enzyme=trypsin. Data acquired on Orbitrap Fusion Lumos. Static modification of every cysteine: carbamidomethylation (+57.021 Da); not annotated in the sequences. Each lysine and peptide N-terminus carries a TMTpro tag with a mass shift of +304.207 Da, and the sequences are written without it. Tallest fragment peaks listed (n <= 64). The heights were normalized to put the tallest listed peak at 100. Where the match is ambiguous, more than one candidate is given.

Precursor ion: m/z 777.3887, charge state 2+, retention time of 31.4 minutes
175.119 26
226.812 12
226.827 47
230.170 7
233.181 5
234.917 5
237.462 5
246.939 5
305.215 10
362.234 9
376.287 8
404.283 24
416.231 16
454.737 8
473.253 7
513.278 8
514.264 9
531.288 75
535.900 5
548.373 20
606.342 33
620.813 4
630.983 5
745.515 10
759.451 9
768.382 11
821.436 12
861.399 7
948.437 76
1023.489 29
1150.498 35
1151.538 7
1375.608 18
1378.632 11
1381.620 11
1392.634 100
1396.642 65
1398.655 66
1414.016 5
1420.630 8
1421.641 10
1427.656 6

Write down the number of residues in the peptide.
The peptide has 11 residues.

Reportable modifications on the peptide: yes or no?
No modification to report.

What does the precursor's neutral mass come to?
The neutral mass is 1552.763 Da, from (m/z − 1.00728) × 2.

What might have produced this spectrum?
VSDSQSDQVER - firm, 99%

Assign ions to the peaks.
175.12 = y1 | 305.22 = whole tag | 376.29 = a1 | 404.28 = b1 | 513.28 = y4-H2O | 514.26 = y4-NH3 | 531.29 = y4 | 606.34 = b3 | 768.38 = precursor-H2O^2+ | 821.44 = b5 | 861.40 = y7 | 948.44 = y8 | 1023.49 = b7 | 1150.50 = y10